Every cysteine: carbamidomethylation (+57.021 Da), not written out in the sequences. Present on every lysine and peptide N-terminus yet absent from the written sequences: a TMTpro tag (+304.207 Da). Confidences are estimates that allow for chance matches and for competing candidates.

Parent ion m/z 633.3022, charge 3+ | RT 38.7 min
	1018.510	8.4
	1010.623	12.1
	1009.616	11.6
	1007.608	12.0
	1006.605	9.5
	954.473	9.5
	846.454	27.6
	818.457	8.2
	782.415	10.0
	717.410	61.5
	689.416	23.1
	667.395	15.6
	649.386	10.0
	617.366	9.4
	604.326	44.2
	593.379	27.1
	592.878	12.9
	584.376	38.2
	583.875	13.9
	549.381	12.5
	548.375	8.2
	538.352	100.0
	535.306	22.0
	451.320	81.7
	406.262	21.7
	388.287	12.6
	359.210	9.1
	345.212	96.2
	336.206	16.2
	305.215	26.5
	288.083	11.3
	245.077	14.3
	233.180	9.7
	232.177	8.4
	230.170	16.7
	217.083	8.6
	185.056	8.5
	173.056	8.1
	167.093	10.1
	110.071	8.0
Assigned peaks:
GD internal: 173.056
ES internal: 217.083
DE internal: 245.077
GDD internal: 288.083
whole tag: 305.215
b1: 406.262
y1: 451.320
b2: 535.306
y2: 538.352
b3-H3PO4: 604.326
y3-H2O: 649.386
y3: 667.395
b4-H3PO4: 717.410
y4: 782.415
b5-H3PO4: 846.454
y6: 954.473
b7-H3PO4: 1018.510
Candidate: TES(ph)LEGDDESK [99%]
Calculated monoisotopic mass: 1896.8851 Da
Precursor mass error: -0.2 ppm
Explained intensity: 55%
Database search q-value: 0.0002
Species: Homo sapiens
Stretches of unproven order: S3-E5, G6-D7

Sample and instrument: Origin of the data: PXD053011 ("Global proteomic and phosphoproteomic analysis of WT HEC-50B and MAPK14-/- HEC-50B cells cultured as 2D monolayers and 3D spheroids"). The sample was taken from Homo sapiens. The enzyme used for digestion was trypsin. Instrument and fragmentation method: Orbitrap Exploris 480, HCD.